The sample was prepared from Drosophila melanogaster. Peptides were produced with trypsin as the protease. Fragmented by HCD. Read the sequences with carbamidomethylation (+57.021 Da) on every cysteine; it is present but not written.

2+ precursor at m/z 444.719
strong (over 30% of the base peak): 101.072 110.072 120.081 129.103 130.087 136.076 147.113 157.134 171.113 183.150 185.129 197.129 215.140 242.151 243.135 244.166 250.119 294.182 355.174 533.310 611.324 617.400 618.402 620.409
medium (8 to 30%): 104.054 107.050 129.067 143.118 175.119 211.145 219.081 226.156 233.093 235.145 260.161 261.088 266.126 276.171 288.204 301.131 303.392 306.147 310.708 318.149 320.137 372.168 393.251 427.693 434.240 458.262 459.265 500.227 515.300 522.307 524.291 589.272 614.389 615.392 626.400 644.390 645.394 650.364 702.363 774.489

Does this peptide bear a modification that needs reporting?
No.

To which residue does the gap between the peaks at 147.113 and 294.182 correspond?
Delta = 147.069; match: phenylalanine (F) (residue mass 147.068).

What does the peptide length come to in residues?
7 residues in total.

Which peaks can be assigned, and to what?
[(104.054, "imm M"), (120.081, "imm F"), (129.103, "y1-H2O"), (130.087, "y1-NH3"), (136.076, "imm Y"), (147.113, "y1"), (250.119, "a2"), (261.088, "b2-NH3"), (276.171, "y2-H2O"), (294.182, "y2"), (318.149, "internal SMV"), (393.251, "y3"), (524.291, "y4"), (611.324, "y5")]

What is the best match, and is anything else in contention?
NYSMVFK
Conf.: high

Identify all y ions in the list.
y1, y2, y3, y4 and y5.

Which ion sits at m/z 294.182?
m/z 294.182 = y2; the last 2 residues (FK), charge 1+.